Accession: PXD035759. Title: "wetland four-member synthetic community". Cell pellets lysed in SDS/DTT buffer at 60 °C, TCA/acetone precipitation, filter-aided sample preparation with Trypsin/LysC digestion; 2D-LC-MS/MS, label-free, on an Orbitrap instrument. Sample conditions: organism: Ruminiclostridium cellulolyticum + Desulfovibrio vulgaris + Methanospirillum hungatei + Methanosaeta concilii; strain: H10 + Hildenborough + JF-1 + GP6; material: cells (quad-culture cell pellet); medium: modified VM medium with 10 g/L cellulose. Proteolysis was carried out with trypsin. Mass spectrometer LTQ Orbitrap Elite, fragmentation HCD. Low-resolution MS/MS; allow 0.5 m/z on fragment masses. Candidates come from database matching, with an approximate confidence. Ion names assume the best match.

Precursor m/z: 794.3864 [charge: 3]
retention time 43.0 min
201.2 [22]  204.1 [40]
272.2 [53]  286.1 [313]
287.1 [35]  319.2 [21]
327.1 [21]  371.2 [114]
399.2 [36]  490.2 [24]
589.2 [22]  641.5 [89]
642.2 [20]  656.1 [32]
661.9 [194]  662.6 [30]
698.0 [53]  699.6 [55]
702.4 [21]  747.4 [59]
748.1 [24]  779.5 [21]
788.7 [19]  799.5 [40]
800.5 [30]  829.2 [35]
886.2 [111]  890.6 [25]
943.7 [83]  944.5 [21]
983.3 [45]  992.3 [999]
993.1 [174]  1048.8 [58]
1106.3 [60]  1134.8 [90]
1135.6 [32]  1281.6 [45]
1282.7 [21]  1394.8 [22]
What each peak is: 204.1 y2; 286.1 b3; 319.2 y3; 371.2 a4; 399.2 b4; 641.5 y12++; 661.9 y18+++; 698.0 y13++; 699.6 y19+++; 747.4 y14++; 829.2 y15++; 886.2 y16++; 943.7 y17++; 992.3 y18++; 1048.8 y19++; 1106.3 y20++; 1134.8 y21++; 1281.6 y12; 1282.7 y12 isotope; 1394.8 y13
Rank 1: LGDLPDNYVLPYRGDAAMTDGK
P(correct): 99%
Other candidates: nothing close
Modifications: none
Formula: C104H161N27O35S
Explained intensity: 78%
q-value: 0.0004
Protein's organism: Ruminiclostridium cellulolyticum
Residues the ladder does not order: P11-T19, G21-K22